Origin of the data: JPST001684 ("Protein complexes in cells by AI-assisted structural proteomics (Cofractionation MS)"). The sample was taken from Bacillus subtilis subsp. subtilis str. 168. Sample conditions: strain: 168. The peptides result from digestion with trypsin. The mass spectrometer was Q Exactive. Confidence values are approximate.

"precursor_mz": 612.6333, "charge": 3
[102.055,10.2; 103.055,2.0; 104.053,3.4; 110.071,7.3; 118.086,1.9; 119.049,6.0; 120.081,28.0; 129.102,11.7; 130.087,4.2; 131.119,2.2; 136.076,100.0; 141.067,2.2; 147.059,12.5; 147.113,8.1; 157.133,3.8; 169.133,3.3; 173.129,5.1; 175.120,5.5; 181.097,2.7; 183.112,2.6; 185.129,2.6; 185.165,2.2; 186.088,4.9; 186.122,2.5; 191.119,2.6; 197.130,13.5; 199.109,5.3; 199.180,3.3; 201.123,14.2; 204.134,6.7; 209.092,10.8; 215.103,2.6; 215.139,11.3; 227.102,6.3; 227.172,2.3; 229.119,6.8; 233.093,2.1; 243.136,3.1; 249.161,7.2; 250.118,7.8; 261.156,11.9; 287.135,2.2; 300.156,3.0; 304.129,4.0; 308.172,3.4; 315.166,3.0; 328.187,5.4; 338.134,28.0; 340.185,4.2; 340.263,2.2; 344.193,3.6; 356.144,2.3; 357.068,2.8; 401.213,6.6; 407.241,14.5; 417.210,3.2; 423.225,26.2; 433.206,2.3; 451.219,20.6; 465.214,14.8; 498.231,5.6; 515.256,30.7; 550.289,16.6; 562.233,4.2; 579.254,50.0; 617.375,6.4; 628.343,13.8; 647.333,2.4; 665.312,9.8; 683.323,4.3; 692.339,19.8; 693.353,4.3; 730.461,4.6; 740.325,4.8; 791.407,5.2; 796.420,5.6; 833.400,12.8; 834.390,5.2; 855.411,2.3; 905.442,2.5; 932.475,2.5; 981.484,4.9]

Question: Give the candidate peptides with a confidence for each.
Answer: EPEIVDLANYINGM(+15.99)GGK
How sure: near certain
Alternative assignments: -

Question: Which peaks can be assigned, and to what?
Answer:
147.11  y1 +K
204.13  y2 +G
261.16  y3 +G
465.21  y5 +GM(+15.99)
579.25  y6 +N
692.34  y7 +I
227.10  b2 +EP
356.14  b3 +E
683.32  b6 +IVD
981.48  b9 +LAN
129.10  y1-18
130.09  y1-17
186.12  y2-18
344.19  y4-64
401.21  y5-64
515.26  y6-64
562.23  y6-17
628.34  y7-64
791.41  y8-64
905.44  y9-64
209.09  b2-18
338.13  b3-18
451.22  b4-18
550.29  b5-18
665.31  b6-18
102.06  a1
199.11  a2
157.13  LA-28 internal
185.13  LA internal
186.09  AN internal
201.12  DL-28 internal
215.10  VD internal
215.14  EI-28 internal
229.12  DL internal
243.14  EI internal
300.16  DLA internal
328.19  IVD internal
340.19  PEI internal
104.05  Imm-M
136.08  Imm-Y

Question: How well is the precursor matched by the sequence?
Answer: Referenced to the computed m/z of 612.6330, the error is +0.5 ppm.

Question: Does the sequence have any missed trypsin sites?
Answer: None.